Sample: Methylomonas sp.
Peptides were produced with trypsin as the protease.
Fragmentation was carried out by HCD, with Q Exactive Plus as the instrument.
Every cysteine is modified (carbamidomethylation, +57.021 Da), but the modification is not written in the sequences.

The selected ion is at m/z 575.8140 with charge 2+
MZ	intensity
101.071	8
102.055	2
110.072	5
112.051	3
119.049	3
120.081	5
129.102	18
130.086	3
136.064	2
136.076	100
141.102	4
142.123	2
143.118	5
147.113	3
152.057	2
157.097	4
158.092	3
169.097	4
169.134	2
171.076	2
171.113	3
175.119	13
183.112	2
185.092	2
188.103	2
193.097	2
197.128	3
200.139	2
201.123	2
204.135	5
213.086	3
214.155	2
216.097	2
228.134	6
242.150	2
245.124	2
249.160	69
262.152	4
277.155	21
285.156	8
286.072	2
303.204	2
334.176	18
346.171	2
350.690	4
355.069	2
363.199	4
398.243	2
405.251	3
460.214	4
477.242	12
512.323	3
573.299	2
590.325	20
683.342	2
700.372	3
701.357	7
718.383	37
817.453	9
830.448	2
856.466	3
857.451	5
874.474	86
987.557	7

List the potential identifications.
YLGVQLNTSR (high)

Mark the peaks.
immonium Y	136.08
y8	874.47
a2	249.16
y6	718.38
b2	277.16
y5	590.33
internal-GV-CO	129.10
b3	334.18
y1	175.12
y4	477.24
y7	817.45
immonium Q	101.07
internal-GVQ	285.16
y9	987.56
y6-NH3	701.36
internal-VQ	228.13
y8-NH3	857.45
internal-LG-CO	143.12
y4-NH3	460.21
y3	363.20
y6-H2O^2	350.69
internal-GV	157.10
y2	262.15
y6-H2O	700.37
y1-NH3	158.09
y8-H2O	856.47
internal-LG	171.11
internal-VQ-CO	200.14
y5-NH3	573.30
internal-NT-CO	188.10
y2-NH3	245.12
internal-NT	216.10
internal-LGVQ	398.24
internal-QL	242.15
y3-NH3	346.17
internal-QL-CO	214.16